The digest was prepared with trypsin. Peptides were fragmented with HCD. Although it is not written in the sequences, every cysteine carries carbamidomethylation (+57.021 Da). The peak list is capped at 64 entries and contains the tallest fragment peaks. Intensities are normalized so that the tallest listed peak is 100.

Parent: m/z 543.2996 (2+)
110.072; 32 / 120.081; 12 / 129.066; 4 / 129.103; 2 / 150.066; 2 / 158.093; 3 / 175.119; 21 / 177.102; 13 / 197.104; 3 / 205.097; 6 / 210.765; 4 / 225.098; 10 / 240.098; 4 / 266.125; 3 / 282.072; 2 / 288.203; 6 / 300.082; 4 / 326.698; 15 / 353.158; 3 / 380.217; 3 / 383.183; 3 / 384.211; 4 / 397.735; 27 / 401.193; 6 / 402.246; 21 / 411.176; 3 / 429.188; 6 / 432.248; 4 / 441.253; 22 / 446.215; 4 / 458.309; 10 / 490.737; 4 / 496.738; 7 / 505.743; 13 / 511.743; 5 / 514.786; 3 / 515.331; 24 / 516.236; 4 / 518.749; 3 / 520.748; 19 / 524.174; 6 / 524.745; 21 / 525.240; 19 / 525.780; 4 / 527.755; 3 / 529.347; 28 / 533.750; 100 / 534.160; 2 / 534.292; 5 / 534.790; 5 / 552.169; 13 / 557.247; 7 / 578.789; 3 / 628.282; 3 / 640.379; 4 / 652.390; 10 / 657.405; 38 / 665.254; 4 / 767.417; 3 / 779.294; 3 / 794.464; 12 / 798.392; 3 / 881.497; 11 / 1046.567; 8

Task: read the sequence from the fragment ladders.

The precursor, m/z 543.2996 with charge state 2+, has neutral mass 1084.585 Da.

The y ions, taken from the C-terminus, build up from water plus a proton (19.018):
y1 175.119: +156.101 = R
y2 288.203: +113.084 = L/I
y4 458.309: +170.106 = maybe A + V, or G + L/I; order not shown
y5 529.347: +71.038 = A
y6 657.405: +128.058 = Q
y7 794.464: +137.059 = H
y8 881.497: +87.033 = S
Step from the last y ion to MH+: 204.09 = maybe F + G; order not shown

b series from the N-terminal end, starting value H+ (1.007):
b2 205.097: +204.090 = maybe F + G; order not shown
b4 429.188: +224.091 = maybe H + S; order not shown
b5 557.247: +128.059 = Q
b6 628.282: +71.035 = A
b8 798.392: +170.110 = maybe A + V, or G + L/I; order not shown
Spacing between the final b ion and MH+ minus water: 269.19 = maybe L/I + R; order not shown

Together the steps give {204.090}SHQA{170.110}LR, with each open stretch written as its mass. Each L may be isoleucine.

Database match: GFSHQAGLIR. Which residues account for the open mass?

204.090: GF, 204.090 by calculation
170.110: GL, 170.106 by calculation
Calculated mass 1084.578 Da; observed 1084.585 Da.

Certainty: confident, 99%
Matched peaks:
- y6, 657.405
- immonium H, 110.072
- y5, 529.347
- y7(2+), 397.735
- y8(2+), 441.253
- y1, 175.119
- a2, 177.102
- immonium F, 120.081
- y7, 794.464
- y8, 881.497
- y4, 458.309
- internal-SH, 225.098
- b5, 557.247
- a4, 401.193
- y2, 288.203
- b2, 205.097
- b4, 429.188
- p-H2O(2+) iso1, 534.790
- p-H2O(2+), 534.292
- y8-H2O(2+), 432.248
- internal-AG, 129.066
- y6-NH3, 640.379
- internal-SH-CO, 197.104
- y9(2+), 514.786
- b6, 628.282
- b4-H2O, 411.176
- internal-HQ, 266.125
- y1-NH3, 158.093
- b8, 798.392
- internal-SHQ, 353.158